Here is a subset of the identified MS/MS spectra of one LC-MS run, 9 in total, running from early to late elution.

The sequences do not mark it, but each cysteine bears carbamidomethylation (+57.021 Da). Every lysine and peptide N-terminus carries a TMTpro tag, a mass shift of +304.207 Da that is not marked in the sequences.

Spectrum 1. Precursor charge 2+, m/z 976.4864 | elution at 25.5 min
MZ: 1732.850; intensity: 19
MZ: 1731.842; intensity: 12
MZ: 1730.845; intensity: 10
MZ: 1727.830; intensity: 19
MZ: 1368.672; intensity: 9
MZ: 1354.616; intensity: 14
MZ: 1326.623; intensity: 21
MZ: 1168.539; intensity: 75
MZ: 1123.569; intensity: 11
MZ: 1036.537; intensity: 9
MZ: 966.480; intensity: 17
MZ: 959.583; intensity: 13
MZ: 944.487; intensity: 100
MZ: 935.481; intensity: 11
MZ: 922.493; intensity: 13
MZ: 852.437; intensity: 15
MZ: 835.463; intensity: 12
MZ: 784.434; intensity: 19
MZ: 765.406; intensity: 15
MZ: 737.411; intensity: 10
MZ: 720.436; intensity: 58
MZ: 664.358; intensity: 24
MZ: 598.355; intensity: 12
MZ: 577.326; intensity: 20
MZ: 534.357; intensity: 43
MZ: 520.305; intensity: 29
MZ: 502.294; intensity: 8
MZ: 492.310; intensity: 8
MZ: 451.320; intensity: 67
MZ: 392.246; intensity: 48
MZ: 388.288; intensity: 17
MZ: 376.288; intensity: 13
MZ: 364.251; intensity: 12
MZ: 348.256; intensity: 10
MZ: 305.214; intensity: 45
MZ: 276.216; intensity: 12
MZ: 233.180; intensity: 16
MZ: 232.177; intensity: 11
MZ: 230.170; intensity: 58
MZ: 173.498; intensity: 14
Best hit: SQGSTSNSDWM[+15.9949]K, probability 0.99
PTMs: oxidation on M11
Chemical formula: C69[13C]14H132N18[15N]4O29S
Theoretical neutral mass: 1950.9602 Da
Bond coverage: 10 of 11
Source protein: Microtubule-associated protein 1B (Map1b, P15205)
Residues the ladder does not order: S8-D9
Matched peaks: 305.214 [tag ion] | 364.251 [a_1+] | 392.246 [b_1+] | 451.320 [y_1+] | 492.310 [a_2+] | 502.294 [b_2-H2O+] | 520.305 [b_2+] | 534.357 [y_2-CH4SO+] | 577.326 [b_3+] | 598.355 [y_2+] | 664.358 [b_4+] | 720.436 [y_3-CH4SO+] | 737.411 [a_5+] | 765.406 [b_5+] | 784.434 [y_3+] | 835.463 [y_4-CH4SO+] | 852.437 [b_6+] | 922.493 [y_5-CH4SO+] | 944.487 [parent-CH4SO++] | 966.480 [b_7+] | 1036.537 [y_6-CH4SO+] | 1123.569 [y_7-CH4SO+] | 1168.539 [b_9+] | 1326.623 [a_10+] | 1354.616 [b_10+] | 1368.672 [y_10-CH4SO+]

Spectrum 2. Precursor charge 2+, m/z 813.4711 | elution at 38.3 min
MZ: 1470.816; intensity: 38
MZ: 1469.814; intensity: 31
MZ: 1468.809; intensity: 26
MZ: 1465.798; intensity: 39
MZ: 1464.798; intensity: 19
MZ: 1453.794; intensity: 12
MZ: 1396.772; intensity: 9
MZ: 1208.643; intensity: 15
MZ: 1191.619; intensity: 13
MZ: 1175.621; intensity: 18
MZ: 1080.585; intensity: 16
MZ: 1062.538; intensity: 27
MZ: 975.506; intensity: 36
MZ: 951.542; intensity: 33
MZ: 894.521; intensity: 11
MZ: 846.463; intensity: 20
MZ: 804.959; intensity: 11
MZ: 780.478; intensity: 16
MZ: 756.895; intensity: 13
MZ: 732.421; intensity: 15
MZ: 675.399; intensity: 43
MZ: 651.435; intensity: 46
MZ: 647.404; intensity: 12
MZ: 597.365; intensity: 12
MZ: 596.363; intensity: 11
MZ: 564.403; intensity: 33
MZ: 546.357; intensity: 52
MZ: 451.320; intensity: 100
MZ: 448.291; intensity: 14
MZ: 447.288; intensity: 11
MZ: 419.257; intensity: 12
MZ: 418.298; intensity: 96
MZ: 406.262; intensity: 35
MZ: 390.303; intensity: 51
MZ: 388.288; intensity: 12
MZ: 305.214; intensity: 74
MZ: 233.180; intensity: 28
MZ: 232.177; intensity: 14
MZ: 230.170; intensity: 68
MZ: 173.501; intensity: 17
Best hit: LQEGNESLK, probability 0.99
PTMs: only the fixed ones
Chemical formula: C58[13C]14H122N14[15N]4O23
Theoretical neutral mass: 1624.9281 Da
Bond coverage: 8 of 8
Residues the ladder does not order: none
Matched peaks: 305.214 [tag ion] | 390.303 [a_1+] | 418.298 [b_1+] | 451.320 [y_1+] | 546.357 [b_2+] | 564.403 [y_2+] | 647.404 [a_3+] | 651.435 [y_3+] | 675.399 [b_3+] | 732.421 [b_4+] | 780.478 [y_4+] | 804.959 [parent-NH3++] | 846.463 [b_5+] | 894.521 [y_5+] | 951.542 [y_6+] | 975.506 [b_6+] | 1062.538 [b_7+] | 1080.585 [y_7+] | 1175.621 [b_8+] | 1191.619 [y_8-NH3+] | 1208.643 [y_8+]

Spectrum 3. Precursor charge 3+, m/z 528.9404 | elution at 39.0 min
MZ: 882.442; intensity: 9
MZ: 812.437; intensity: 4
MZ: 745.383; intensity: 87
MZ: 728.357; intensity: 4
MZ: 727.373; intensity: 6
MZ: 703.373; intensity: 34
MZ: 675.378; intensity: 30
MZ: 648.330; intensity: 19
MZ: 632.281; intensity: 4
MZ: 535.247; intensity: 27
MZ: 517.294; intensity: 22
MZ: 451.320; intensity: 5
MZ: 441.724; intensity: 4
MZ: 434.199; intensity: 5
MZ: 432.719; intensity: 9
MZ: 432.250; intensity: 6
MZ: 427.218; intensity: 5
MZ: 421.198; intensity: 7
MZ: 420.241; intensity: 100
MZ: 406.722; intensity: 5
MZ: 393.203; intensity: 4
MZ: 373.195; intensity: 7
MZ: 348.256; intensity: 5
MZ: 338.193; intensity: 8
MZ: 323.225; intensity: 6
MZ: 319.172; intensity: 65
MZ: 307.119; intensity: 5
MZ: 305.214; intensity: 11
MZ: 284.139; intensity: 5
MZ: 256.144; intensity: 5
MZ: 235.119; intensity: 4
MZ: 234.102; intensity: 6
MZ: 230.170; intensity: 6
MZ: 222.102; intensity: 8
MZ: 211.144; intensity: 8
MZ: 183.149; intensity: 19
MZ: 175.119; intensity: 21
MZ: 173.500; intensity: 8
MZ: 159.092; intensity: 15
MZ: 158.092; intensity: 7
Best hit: DPWHPLTDGSR, probability 0.99
PTMs: only the fixed ones
Chemical formula: C64[13C]7H106N18[15N]2O21
Theoretical neutral mass: 1583.8017 Da
Bond coverage: 9 of 10
Source protein: Chronophin (Pdxp, Q8VD52)
Residues the ladder does not order: G9-S10
Matched peaks: 158.092 [y_1-NH3+] | 159.092 [Imm-W] | 175.119 [y_1+] | 183.149 [internal-PL-CO] | 211.144 [internal-PL] | 235.119 [internal-HP] | 256.144 [internal-PW-CO] | 284.139 [internal-PW] | 305.214 [tag ion] | 319.172 [y_3+] | 373.195 [y_7++] | 420.241 [b_1+] | 421.198 [internal-PWH] | 427.218 [internal-PLTD] | 432.719 [y_8-H2O++] | 434.199 [y_4+] | 441.724 [y_8++] | 517.294 [b_2+] | 535.247 [y_5+] | 648.330 [y_6+] | 675.378 [a_3+] | 703.373 [b_3+] | 727.373 [y_7-H2O+] | 728.357 [y_7-NH3+] | 745.383 [y_7+] | 882.442 [y_8+]

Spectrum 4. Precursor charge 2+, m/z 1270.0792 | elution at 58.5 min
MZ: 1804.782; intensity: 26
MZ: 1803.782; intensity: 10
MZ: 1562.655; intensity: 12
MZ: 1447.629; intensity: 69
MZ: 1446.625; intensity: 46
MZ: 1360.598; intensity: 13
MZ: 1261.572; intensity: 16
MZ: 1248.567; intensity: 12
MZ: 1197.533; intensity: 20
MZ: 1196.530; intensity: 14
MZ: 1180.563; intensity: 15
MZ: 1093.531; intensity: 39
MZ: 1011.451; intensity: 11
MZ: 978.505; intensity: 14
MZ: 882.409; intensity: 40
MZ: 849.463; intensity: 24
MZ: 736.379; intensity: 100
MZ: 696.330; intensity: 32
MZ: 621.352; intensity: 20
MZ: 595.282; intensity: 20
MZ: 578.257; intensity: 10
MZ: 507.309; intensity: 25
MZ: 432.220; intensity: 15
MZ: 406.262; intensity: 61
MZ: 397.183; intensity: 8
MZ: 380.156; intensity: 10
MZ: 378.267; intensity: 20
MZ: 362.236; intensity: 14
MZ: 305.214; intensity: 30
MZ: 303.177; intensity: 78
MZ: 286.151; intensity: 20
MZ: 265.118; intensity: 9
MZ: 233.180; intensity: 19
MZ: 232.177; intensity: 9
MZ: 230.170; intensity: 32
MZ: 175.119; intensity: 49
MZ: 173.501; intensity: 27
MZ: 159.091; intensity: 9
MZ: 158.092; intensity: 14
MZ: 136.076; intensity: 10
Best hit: TTNDLEDSYGQEWTYEQR, probability 0.99
PTMs: only the fixed ones
Chemical formula: C103[13C]7H160N26[15N]2O41
Theoretical neutral mass: 2538.1471 Da
Bond coverage: 16 of 17
Residues the ladder does not order: G10-Q11
Matched peaks: 136.076 [Imm-Y] | 158.092 [y_1-NH3+] | 159.091 [Imm-W] | 175.119 [y_1+] | 265.118 [internal-TY] | 286.151 [y_2-NH3+] | 303.177 [y_2+] | 305.214 [tag ion] | 378.267 [a_1+] | 406.262 [b_1+] | 432.220 [y_3+] | 507.309 [b_2+] | 578.257 [y_4-NH3+] | 595.282 [y_4+] | 621.352 [b_3+] | 696.330 [y_5+] | 736.379 [b_4+] | 849.463 [b_5+] | 882.409 [y_6+] | 978.505 [b_6+] | 1011.451 [y_7+] | 1093.531 [b_7+] | 1180.563 [b_8+] | 1196.530 [y_9+] | 1197.533 [y_9+ iso1] | 1261.572 [parent-NH3++] | 1446.625 [y_11+] | 1447.629 [y_11+ iso1] | 1803.782 [y_14+]

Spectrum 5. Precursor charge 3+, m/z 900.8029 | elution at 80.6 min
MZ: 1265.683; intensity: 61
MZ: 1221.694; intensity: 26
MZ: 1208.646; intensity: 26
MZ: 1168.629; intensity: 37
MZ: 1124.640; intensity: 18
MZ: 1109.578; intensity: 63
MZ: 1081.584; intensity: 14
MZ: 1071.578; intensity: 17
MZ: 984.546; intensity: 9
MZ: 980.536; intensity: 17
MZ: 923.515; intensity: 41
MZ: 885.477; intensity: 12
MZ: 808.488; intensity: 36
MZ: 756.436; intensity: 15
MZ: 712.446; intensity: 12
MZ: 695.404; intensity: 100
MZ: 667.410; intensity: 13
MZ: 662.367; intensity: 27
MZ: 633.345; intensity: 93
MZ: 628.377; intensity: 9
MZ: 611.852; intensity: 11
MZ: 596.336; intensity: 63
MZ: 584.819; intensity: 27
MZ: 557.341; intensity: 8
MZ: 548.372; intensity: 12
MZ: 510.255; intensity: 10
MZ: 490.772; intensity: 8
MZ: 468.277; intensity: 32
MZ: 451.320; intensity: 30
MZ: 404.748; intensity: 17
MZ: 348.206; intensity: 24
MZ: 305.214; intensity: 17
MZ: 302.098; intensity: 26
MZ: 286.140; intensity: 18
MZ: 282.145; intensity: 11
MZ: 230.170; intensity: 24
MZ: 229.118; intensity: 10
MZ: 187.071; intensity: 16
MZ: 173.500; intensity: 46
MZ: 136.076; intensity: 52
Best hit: YQVLDGEVYPPSVEQASVLM[+15.9949]R, probability 0.90
PTMs: oxidation on M20
Chemical formula: C114[13C]7H191N27[15N]2O38S
Theoretical neutral mass: 2699.3801 Da
Bond coverage: 8 of 20
Source protein: Prostaglandin G/H synthase 1 (Ptgs1, Q63921)
Residues the ladder does not order: Y9-R21
Matched peaks: 136.076 [Imm-Y] | 282.145 [internal-PPS] | 286.140 [internal-LDG] | 302.098 [internal-DGE] | 305.214 [tag ion] | 468.277 [b_1+] | 510.255 [internal-PPSVE] | 557.341 [y_5-CH4SO+] | 596.336 [b_2+] | 628.377 [y_6-CH4SO+] | 667.410 [a_3+] | 695.404 [b_3+] | 756.436 [y_7-CH4SO+] | 808.488 [b_4+] | 885.477 [y_8-CH4SO+] | 923.515 [b_5+] | 980.536 [b_6+] | 984.546 [y_9-CH4SO+] | 1071.578 [y_10-CH4SO+] | 1081.584 [a_7+] | 1109.578 [b_7+] | 1168.629 [y_11-CH4SO+] | 1208.646 [b_8+] | 1265.683 [y_12-CH4SO+]

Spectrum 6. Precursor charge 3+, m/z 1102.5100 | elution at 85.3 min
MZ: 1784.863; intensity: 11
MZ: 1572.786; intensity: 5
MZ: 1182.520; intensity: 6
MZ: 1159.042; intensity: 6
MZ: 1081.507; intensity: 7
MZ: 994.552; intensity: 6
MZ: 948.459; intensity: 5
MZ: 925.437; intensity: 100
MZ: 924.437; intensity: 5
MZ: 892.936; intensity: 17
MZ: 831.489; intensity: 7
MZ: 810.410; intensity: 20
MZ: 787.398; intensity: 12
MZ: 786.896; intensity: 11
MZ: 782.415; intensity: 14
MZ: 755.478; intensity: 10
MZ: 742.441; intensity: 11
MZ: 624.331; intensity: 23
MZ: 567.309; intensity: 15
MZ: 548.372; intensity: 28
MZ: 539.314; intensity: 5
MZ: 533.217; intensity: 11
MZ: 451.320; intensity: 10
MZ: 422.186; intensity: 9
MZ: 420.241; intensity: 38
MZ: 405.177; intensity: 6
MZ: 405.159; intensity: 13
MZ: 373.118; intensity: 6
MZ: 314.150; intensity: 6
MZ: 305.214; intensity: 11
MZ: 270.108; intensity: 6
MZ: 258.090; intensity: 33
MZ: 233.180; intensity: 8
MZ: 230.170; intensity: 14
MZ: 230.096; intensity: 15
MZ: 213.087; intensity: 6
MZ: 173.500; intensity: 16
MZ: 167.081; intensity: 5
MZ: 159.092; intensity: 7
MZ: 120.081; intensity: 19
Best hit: DFGWDPCFQPDGYEQTYAEM[+15.9949]PK, probability 0.90
PTMs: oxidation on M20
Chemical formula: C137[13C]14H211N29[15N]4O46S2
Theoretical neutral mass: 3304.4978 Da
Bond coverage: 8 of 21
Source protein: Inosine triphosphate pyrophosphatase (Itpa, D3ZW55)
Residues the ladder does not order: P6-C7, F8-M20
Matched peaks: 120.081 [Imm-F] | 159.092 [Imm-W] | 213.087 [internal-DP] | 230.096 [internal-PC-CO] | 258.090 [internal-PC] | 270.108 [internal-PDG] | 305.214 [tag ion] | 373.118 [internal-DPC] | 405.159 [internal-PCF] | 420.241 [b_1+] | 451.320 [y_1+] | 533.217 [internal-PCFQ] | 539.314 [a_2+] | 548.372 [y_2+] | 567.309 [b_2+] | 624.331 [b_3+] | 782.415 [a_4+] | 810.410 [b_4+] | 831.489 [y_5-CH4SO+] | 925.437 [b_5+] | 994.552 [y_6-CH4SO+] | 1182.520 [b_7+] | 1572.786 [y_11-CH4SO+] | 1784.863 [y_13-CH4SO+]

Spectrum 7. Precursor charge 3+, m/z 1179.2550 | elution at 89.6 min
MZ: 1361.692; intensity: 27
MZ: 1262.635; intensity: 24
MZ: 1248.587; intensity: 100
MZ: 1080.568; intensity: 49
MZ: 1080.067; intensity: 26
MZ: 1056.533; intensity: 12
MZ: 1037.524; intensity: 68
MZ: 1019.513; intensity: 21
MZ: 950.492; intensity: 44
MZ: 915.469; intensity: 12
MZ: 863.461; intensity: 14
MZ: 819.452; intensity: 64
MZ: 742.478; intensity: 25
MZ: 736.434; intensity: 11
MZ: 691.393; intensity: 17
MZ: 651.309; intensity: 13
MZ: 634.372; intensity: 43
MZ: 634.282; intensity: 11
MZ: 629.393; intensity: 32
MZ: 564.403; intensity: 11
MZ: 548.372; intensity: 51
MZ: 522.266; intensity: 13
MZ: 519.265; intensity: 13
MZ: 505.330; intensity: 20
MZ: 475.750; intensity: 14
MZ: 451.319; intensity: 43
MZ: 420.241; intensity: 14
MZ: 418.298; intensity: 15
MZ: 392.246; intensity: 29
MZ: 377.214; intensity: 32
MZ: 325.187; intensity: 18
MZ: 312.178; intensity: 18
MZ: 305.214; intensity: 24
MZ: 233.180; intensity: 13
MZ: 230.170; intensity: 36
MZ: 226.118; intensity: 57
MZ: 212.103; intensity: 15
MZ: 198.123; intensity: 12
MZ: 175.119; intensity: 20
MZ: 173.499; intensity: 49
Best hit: SLEGQMSPQVPNM[+15.9949]LNEVIPENLAMTDTTR, probability 0.85
PTMs: oxidation on M13
Chemical formula: C142[13C]7H248N38[15N]2O52S3
Theoretical neutral mass: 3534.7329 Da
Bond coverage: 12 of 28
Source protein: Reticulon-3 (Rtn3, Q6RJR6)
Residues the ladder does not order: P8-Q9, P11-I18, P19-D26
Matched peaks: 175.119 [y_1+] | 198.123 [internal-PQ-CO] | 212.103 [internal-PN] | 226.118 [internal-PQ] | 305.214 [tag ion] | 325.187 [internal-PQV] | 377.214 [y_3+] | 392.246 [b_1+] | 505.330 [b_2+] | 634.372 [b_3+] | 691.393 [b_4+] | 819.452 [b_5+] | 950.492 [b_6+] | 1019.513 [b_7-H2O+] | 1037.524 [b_7+] | 1248.587 [y_11+] | 1262.635 [b_9+] | 1361.692 [b_10+]

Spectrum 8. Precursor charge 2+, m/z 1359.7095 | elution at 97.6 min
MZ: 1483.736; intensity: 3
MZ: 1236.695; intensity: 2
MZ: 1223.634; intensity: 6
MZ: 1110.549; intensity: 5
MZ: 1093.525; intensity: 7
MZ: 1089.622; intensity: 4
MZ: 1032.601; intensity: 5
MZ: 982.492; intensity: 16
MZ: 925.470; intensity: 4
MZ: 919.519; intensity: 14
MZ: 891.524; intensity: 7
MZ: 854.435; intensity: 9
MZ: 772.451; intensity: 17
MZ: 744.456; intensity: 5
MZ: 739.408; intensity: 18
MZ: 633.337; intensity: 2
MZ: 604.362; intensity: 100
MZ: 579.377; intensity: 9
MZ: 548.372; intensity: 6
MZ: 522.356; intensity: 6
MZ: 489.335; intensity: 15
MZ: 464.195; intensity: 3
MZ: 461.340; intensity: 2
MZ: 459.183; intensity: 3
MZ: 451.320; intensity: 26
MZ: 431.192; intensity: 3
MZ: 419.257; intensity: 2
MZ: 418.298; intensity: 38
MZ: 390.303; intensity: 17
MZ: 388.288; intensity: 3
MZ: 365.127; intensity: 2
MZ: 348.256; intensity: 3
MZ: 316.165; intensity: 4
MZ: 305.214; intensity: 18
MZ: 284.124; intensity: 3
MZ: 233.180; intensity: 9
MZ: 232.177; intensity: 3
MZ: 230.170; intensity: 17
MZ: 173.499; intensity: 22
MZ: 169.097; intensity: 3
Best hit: LADPAFIGFCVLQGADCGAK, probability 0.99
PTMs: only the fixed ones
Chemical formula: C109[13C]14H194N26[15N]4O34S2
Theoretical neutral mass: 2717.4166 Da
Bond coverage: 17 of 19
Source protein: UDP-N-acetylhexosamine pyrophosphorylase-like protein 1 (Uap1l1, B5DEH4)
Residues the ladder does not order: P4-A5, C10-V11
Matched peaks: 169.097 [internal-PA] | 284.124 [internal-ADP] | 305.214 [tag ion] | 316.165 [internal-PAF] | 365.127 [internal-GFC] | 390.303 [a_1+] | 418.298 [b_1+] | 431.192 [internal-DPAF] | 451.320 [y_1+] | 461.340 [a_2+] | 464.195 [internal-GFCV] | 489.335 [b_2+] | 522.356 [y_2+] | 579.377 [y_3+] | 604.362 [b_3+] | 633.337 [internal-PAFIGF] | 739.408 [y_4+] | 744.456 [a_5+] | 772.451 [b_5+] | 854.435 [y_5+] | 891.524 [a_6+] | 919.519 [b_6+] | 925.470 [y_6+] | 982.492 [y_7+] | 1032.601 [b_7+] | 1089.622 [b_8+] | 1093.525 [y_8-NH3+] | 1110.549 [y_8+] | 1223.634 [y_9+] | 1236.695 [b_9+]

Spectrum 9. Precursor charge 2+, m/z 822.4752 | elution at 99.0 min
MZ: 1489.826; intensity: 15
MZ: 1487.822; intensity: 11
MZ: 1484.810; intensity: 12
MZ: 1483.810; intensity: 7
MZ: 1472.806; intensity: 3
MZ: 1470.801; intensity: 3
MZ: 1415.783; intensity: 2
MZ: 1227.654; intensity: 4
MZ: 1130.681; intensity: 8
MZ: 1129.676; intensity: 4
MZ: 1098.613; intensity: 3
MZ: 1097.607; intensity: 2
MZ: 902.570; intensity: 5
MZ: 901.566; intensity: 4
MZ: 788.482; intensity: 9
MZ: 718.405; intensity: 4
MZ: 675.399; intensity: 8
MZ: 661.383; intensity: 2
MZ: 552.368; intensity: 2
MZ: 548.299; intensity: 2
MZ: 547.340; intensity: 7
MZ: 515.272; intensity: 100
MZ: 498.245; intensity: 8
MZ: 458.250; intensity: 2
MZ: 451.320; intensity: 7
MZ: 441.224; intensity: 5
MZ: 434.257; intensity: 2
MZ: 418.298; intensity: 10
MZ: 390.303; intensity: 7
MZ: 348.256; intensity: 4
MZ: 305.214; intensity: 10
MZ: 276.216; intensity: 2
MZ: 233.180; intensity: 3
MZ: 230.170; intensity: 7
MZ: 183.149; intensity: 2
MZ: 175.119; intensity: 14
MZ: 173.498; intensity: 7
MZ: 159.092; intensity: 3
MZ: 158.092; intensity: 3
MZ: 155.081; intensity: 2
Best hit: LEQLLLDGPWR, probability 0.99
PTMs: only the fixed ones
Chemical formula: C70[13C]7H123N17[15N]2O20
Theoretical neutral mass: 1642.9367 Da
Bond coverage: 8 of 10
Source protein: Serine/threonine-protein kinase MRCK beta (Cdc42bpb, Q7TT49)
Residues the ladder does not order: L6-D7, P9-W10
Matched peaks: 155.081 [internal-GP] | 158.092 [y_1-NH3+] | 159.092 [Imm-W] | 175.119 [y_1+] | 305.214 [tag ion] | 390.303 [a_1+] | 418.298 [b_1+] | 441.224 [y_3-NH3+] | 458.250 [y_3+] | 498.245 [y_4-NH3+] | 515.272 [y_4+] | 547.340 [b_2+] | 675.399 [b_3+] | 788.482 [b_4+] | 901.566 [b_5+] | 1097.607 [y_9+] | 1098.613 [y_9+ iso1] | 1129.676 [b_7+]

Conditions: Organism(s): Rattus norvegicus. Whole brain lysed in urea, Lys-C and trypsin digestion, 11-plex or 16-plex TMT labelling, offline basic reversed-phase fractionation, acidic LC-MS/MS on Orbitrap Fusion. Recorded for this sample: material: whole brain. Enzyme used for proteolysis: trypsin. Acquisition details: instrument Orbitrap Fusion, fragmentation HCD.